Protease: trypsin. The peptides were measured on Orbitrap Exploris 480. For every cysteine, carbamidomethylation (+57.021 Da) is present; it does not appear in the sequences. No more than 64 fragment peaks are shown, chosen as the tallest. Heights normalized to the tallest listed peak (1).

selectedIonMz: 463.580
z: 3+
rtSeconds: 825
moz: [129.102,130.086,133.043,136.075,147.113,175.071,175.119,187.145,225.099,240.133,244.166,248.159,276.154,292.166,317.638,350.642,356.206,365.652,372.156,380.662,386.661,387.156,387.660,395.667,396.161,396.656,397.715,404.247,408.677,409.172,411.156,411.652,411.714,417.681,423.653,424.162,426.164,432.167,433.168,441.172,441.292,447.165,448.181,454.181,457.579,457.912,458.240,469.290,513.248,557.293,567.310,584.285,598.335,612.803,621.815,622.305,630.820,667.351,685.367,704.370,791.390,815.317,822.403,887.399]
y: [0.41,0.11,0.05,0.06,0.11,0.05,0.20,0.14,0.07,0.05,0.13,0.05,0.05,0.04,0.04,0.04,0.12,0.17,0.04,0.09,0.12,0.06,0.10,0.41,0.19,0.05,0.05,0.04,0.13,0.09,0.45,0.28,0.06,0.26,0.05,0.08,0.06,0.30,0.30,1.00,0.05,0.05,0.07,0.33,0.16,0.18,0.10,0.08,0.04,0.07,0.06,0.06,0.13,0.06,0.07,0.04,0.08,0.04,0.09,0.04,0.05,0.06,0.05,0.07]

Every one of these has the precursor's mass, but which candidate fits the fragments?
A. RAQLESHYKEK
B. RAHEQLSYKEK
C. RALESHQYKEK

Answer: A
Tally of matched b and y ions: 13 for A, 8 for B and 7 for C.

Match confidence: high
What each peak is: 147.113 y1, 276.154 y2, 404.247 y3, 567.310 y4, 704.370 y5, 791.390 y6, 356.206 b3, 469.290 b4, 598.335 b5, 685.367 b6, 411.714 b7++, 557.293 b9++, 621.815 b10++, 129.102 y1-H2O, 130.086 y1-NH3, 667.351 b6-H2O, 612.803 b10-H2O++, 441.292 a4, 457.579 p-H2O+++, 457.912 p-NH3+++, 136.075 Imm-Y